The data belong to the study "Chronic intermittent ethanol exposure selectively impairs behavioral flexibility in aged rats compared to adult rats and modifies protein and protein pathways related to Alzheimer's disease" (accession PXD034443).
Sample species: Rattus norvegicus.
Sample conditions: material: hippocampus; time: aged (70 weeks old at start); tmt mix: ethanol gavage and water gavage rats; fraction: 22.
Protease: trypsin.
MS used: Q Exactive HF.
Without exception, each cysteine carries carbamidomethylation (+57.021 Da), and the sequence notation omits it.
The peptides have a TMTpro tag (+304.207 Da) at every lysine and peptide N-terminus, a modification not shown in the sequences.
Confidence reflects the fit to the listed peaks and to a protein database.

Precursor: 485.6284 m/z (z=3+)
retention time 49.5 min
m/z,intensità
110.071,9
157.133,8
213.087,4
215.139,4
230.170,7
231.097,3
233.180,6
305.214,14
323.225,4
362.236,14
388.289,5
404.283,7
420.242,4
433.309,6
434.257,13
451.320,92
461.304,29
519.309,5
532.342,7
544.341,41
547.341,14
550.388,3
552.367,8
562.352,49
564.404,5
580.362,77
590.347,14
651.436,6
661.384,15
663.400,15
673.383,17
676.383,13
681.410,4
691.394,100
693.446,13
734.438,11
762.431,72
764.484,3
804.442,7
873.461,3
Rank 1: GVTEAIEK (very strong)
Mods: only the fixed ones | Error: -0.3 ppm | Matched intensity: 76% | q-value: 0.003 | Observed mass: 1453.863 Da
Identified fragments: internal-TE-H2O (213.087); internal-TE (231.097); whole tag (305.214); b1 (362.236); a2 (433.309); y1 (451.320); b2 (461.304); b3-H2O (544.341); b3 (562.352); y2 (580.362); a4 (663.400); b4-H2O (673.383); b4 (691.394); y3 (693.446); a5 (734.438); b5 (762.431); y4 (764.484)